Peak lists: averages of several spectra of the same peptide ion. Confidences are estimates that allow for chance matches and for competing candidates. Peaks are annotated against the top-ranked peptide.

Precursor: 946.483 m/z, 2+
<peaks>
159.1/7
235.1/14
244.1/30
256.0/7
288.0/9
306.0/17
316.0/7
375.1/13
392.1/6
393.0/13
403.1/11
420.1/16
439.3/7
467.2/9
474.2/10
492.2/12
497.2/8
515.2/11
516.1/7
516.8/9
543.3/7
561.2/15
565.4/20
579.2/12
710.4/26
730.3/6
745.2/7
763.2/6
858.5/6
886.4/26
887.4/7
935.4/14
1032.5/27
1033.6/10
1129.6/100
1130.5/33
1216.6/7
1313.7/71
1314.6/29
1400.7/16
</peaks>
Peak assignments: 244.1 is y(2); 710.4 is y(8); 935.4 is y(10); 1032.5 is y(11); 516.8 is y(11)^2; 1129.6 is y(12); 565.4 is y(12)^2; 1216.6 is y(13); 1313.7 is y(14); 1400.7 is y(15); 492.2 is b(5); 579.2 is b(6); 763.2 is b(8); 256.0 is b(3)-H2O; 403.1 is b(4)-H2O; 474.2 is b(5)-H2O; 561.2 is b(6)-H2O; 745.2 is b(8)-H2O; 159.1 is a(2); 393.0 is a(4); 1033.6 is y(11) 13C; 1130.5 is y(12) 13C; 1314.6 is y(14) 13C
Best match: SVSM(ox)ASPSPPPQPAAAGVPK
Est. probability: 0.90
PTMs: oxidation on M4; Chemical formula: C82H134N22O27S; Explained intensity: 74%; Bond coverage: 8 of 19; Residues the ladder does not order: S1-A5, P11-Q12, P13-V18, P19-K20

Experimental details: This sample is of Zea mays origin. The peptide ions were fragmented by HCD. The fragment scans are low resolution (about ±0.5 m/z).